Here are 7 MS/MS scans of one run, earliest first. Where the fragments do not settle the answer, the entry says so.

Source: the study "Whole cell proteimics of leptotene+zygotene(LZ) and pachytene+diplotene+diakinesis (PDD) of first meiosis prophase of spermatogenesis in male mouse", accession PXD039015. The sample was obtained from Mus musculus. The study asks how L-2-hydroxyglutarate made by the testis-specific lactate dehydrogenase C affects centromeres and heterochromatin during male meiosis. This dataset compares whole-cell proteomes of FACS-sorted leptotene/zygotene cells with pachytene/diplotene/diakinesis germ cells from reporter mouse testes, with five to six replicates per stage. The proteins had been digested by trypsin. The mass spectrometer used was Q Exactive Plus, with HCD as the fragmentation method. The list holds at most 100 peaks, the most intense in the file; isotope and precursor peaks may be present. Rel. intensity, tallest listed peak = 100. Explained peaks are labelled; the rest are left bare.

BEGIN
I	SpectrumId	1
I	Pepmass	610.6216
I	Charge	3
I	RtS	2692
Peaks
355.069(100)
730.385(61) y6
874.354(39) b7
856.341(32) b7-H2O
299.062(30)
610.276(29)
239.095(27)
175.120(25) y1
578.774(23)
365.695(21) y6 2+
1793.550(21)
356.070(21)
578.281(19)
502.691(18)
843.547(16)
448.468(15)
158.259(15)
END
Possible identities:
* EQTREDDPQPNESKR with an M+1 precursor (toss-up, 60%)

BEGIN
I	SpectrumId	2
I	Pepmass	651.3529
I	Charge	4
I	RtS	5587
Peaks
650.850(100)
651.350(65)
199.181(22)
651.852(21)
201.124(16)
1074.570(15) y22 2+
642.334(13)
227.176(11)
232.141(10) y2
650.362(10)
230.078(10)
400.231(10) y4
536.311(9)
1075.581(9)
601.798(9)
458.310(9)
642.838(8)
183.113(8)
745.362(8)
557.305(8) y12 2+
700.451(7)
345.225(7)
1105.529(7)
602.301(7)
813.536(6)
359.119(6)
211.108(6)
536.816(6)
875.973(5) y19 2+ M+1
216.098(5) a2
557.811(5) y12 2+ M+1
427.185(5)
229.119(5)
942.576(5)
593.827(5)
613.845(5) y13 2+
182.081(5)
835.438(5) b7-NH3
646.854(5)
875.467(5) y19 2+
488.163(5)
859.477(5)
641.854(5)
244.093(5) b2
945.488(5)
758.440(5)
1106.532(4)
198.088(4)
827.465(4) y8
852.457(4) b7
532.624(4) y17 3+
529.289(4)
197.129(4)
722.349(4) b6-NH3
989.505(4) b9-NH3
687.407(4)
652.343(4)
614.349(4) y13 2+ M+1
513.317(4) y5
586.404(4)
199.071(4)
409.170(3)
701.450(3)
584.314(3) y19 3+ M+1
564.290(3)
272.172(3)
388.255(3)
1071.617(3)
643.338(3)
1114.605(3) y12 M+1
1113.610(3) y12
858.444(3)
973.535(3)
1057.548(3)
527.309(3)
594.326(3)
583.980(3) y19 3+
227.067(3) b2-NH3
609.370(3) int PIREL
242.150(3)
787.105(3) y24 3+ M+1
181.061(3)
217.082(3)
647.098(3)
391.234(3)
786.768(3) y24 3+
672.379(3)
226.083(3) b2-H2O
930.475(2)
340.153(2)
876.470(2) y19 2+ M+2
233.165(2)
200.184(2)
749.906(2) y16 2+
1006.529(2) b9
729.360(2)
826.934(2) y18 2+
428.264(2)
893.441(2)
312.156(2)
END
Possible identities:
* QDPIRELPGPGSQLGGTAGEKLPAGR with an M+1 precursor (near certain, 99%)
Molecular formula: C111H185N35O37 | Calculated mass: 2600.3671 Da | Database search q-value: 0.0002 | Source protein: Translation initiation factor eIF2B subunit delta (Eif2b4, Q61749)

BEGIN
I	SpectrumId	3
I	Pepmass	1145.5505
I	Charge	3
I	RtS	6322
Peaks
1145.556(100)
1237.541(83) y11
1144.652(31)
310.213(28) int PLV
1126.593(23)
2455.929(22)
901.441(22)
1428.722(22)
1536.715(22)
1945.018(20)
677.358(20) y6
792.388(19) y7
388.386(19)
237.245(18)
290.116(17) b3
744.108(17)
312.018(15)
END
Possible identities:
* SMAPLVIDQTEGPKSNTENAIAMNEDSQLSSR with an M+1 precursor (toss-up, 50%)

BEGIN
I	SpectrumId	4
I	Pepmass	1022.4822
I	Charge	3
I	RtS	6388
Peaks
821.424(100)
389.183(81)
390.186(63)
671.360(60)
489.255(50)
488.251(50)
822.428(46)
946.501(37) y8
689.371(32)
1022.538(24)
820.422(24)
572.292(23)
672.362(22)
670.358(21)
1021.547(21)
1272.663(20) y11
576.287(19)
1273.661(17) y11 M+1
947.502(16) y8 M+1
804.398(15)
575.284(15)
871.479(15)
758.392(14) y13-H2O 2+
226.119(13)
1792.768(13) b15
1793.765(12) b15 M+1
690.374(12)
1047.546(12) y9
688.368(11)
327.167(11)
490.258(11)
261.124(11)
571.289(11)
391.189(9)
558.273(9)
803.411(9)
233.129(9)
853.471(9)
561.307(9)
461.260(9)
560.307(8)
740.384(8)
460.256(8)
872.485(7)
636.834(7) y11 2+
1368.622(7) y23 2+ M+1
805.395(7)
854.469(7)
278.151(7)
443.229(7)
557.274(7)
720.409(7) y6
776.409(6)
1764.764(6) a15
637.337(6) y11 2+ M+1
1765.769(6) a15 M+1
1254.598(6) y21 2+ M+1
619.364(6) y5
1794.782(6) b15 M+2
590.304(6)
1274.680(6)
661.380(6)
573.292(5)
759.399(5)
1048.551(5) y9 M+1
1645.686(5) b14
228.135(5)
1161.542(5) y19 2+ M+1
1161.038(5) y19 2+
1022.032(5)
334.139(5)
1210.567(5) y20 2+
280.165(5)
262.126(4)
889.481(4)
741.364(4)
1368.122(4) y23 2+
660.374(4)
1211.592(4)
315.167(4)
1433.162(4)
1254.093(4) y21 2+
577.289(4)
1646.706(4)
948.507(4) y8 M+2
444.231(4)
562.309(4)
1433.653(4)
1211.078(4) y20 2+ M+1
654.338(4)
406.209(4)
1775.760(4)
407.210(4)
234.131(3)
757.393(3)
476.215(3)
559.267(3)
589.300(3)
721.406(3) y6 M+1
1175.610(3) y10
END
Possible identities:
* SIENNSVEEERDENFPQTPETPSFLR with an M+1 precursor (near certain, 99%)
Molecular formula: C130H198N36O50 | Calculated mass: 3063.4058 Da | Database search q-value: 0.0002

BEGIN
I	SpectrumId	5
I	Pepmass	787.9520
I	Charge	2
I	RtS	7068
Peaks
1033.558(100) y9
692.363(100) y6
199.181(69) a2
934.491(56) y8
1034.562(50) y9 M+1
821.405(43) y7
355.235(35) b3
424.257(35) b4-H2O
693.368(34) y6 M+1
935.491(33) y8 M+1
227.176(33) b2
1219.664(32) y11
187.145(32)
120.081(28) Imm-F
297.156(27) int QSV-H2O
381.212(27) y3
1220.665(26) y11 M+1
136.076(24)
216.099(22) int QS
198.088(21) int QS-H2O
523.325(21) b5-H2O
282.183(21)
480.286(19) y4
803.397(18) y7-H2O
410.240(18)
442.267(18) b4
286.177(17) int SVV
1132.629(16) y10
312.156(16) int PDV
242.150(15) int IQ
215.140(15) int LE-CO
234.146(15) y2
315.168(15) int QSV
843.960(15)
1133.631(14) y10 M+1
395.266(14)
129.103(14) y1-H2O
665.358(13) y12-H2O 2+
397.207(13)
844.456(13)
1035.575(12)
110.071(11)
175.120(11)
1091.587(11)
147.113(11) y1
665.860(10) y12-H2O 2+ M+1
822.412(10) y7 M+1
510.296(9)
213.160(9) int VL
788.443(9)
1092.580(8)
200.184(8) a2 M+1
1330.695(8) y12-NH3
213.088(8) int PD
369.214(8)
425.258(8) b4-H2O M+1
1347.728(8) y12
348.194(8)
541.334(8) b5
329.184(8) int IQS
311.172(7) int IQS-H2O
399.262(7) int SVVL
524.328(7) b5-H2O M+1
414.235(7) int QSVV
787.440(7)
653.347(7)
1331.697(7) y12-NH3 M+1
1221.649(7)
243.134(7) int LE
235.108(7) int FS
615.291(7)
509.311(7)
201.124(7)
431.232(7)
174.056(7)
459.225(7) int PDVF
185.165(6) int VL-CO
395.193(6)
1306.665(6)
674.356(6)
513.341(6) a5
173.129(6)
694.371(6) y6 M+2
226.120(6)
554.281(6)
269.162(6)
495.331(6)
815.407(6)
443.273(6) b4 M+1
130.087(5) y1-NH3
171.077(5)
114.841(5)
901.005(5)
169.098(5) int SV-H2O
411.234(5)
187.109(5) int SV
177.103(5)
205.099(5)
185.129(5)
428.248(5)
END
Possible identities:
* LIQSVVLEPDVFSK with an M+1 precursor (near certain, 99%)
Molecular formula: C73H120N16O22 | Calculated mass: 1572.8763 Da | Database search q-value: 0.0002 | Source protein: Heat shock factor 2-binding protein (Hsf2bp, Q9D4G2)

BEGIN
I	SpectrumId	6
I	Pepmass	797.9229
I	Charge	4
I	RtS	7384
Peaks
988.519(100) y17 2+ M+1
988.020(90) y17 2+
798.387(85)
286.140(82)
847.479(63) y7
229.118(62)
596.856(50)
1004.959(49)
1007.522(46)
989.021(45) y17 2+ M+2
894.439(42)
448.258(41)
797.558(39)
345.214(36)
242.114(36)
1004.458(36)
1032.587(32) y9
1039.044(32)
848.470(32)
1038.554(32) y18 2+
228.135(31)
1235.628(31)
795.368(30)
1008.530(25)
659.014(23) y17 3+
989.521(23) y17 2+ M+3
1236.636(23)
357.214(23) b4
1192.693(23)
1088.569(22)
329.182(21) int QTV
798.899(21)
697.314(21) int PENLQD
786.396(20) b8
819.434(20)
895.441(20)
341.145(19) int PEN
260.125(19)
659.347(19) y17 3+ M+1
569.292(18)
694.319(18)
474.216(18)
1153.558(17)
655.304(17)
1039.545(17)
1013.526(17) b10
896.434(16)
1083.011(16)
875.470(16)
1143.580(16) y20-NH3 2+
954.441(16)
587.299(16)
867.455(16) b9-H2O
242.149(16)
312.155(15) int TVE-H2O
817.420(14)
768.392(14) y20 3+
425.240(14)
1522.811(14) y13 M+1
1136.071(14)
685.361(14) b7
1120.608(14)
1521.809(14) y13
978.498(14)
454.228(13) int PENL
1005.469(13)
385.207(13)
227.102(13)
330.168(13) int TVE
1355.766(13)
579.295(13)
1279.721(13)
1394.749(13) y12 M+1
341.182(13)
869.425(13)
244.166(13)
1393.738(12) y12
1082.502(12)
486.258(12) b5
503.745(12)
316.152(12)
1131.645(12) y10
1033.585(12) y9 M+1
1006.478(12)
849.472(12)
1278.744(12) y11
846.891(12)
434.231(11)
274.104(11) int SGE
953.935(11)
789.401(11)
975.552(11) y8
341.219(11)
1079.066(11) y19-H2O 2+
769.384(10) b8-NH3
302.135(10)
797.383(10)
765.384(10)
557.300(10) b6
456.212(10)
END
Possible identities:
* IVSGEAQTVQVTPENLQDFVGKPVFTVER with an M+1 precursor (very likely, 85%)
Molecular formula: C142H227N37O46 | Calculated mass: 3186.6561 Da | Source protein: Lon protease homolog, mitochondrial (Lonp1, Q8CGK3)

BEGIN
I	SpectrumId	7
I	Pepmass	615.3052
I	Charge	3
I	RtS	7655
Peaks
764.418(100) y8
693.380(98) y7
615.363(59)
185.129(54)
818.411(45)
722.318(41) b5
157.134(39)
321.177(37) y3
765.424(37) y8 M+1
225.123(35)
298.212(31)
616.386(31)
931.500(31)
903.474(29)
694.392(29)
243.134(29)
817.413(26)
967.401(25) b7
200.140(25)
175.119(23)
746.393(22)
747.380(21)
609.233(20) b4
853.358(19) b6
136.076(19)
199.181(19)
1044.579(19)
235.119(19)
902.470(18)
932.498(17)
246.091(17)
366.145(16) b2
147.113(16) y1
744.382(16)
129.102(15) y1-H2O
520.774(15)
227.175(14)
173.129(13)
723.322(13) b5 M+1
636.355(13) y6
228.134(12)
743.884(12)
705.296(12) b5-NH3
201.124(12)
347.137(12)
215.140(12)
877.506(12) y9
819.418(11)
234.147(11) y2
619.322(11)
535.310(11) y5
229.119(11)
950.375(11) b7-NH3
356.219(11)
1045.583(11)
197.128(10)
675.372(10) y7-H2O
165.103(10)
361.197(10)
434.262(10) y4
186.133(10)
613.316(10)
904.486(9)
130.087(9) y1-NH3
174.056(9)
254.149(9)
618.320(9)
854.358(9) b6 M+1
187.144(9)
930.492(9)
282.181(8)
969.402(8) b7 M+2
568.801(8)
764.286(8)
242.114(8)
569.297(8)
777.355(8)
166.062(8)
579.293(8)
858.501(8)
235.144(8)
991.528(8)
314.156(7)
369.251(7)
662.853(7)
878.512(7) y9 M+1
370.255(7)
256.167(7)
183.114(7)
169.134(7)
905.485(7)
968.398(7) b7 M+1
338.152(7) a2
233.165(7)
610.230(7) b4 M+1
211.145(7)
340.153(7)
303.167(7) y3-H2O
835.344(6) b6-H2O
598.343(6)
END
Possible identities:
* FW[+31.9898]QDLMNIAGTTLSSK (very likely, 90%)
Molecular formula: C81H126N20O27S | Calculated mass: 1842.8822 Da | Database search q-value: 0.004 | Source protein: T-complex protein 1 subunit beta (Cct2, P80314)